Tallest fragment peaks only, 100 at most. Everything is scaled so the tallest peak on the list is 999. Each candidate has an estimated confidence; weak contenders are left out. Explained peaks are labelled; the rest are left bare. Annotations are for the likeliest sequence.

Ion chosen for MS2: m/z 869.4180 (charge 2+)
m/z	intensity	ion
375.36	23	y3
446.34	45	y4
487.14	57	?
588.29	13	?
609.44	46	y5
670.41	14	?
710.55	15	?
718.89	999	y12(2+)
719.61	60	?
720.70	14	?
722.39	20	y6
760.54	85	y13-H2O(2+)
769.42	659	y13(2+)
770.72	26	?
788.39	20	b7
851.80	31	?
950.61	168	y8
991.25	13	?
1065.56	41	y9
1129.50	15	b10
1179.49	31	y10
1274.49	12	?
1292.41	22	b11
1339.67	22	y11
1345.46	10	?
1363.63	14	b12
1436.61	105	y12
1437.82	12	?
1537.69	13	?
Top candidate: TVTPC[Carbamidomethyl]NDPMLYASLR (0.99)
Mods: carbamidomethylation on C5
Formula: C74H120N20O24S2
Calculated mass: 1736.8226 Da
Mass error: -0.6 ppm
Matched intensity: 89%
Bonds covered: 10 of 14
Observed mass: 1736.821 Da

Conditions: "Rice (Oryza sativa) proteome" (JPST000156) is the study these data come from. Organism(s): Oryza sativa. Recorded for this sample: material: undifferentiated cultured cells; extract: tryptic digest. The digest was prepared with trypsin. For these measurements the instrument was LTQ Orbitrap. Fragment masses are of low resolution, good to about 0.5 m/z.